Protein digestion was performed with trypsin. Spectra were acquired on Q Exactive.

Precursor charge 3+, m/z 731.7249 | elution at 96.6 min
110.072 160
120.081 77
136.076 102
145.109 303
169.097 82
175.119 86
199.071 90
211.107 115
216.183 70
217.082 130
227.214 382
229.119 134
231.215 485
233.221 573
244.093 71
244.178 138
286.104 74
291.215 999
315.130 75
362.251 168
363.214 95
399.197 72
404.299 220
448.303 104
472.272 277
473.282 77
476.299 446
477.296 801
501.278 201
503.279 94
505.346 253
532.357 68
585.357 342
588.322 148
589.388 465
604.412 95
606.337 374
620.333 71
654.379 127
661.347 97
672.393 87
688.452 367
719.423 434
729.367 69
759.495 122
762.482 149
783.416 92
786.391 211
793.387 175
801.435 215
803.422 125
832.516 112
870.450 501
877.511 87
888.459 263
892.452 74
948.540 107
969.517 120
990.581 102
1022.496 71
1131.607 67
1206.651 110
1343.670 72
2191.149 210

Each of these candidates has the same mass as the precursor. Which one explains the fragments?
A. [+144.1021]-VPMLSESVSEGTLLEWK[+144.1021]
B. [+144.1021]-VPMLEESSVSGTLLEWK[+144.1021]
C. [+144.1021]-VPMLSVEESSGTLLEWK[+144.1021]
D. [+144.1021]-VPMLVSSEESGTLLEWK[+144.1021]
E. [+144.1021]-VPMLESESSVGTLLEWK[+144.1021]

A; [+144.1021]-VPMLSESVSEGTLLEWK[+144.1021]. Matching the b and y ions to the spectrum gives 13 for A, 9 for B, 10 for C, 10 for D and 10 for E.

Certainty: strong
Annotation: y1 at 291.215; y2 at 477.296; b7-H2O at 870.450; y4 at 719.423; y3 at 606.337; b4 at 585.357; intact tag at 145.109; b3 at 472.272; b7 at 888.459; b6 at 801.435; y3-H2O at 588.322; b1 at 244.178; internal SE at 217.082; b5-H2O at 654.379; b8-H2O at 969.517; y5 at 832.516; y9 at 1206.651; y7 at 990.581; b6-H2O at 783.416; internal SE-H2O at 199.071; b5 at 672.393; b12-H2O at 1343.670; a1 at 216.183
Apparently also in the isolation window: [+144.1021]-FALIVAQDELADGTVTLK[+144.1021], charge 3, m/z 731.42; its peaks: b2 at 363.214; y2 at 404.299; b3 at 476.299; y3 at 505.346; b4 at 589.388; b5 at 688.452; b6 at 759.495; y6 at 762.482; y7 at 877.511